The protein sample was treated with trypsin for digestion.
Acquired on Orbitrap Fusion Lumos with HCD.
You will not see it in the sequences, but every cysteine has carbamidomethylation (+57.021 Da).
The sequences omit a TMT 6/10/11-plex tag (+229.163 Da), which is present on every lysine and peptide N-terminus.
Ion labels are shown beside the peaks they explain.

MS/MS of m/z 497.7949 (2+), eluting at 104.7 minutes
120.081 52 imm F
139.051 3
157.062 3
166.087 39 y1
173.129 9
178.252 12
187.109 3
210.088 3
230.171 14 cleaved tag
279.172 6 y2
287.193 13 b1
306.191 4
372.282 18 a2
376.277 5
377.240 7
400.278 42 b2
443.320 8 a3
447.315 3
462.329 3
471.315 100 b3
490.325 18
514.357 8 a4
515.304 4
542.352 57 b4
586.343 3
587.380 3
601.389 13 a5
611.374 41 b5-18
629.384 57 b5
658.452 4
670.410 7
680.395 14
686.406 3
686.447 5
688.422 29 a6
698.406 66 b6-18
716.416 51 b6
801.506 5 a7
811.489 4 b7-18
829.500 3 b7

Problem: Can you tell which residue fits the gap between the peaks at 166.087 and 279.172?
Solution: The gap is 113.085, which matches leucine or isoleucine (L/I), residue mass 113.084.

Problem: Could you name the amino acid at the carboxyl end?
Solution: Phenylalanine (F)

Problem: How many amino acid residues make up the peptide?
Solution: It contains 8 residues.

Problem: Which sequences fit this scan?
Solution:
1. GIAASSLF, probability 99%

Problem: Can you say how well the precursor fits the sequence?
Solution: The deviation from the calculated m/z of 497.7922 is +5.5 ppm.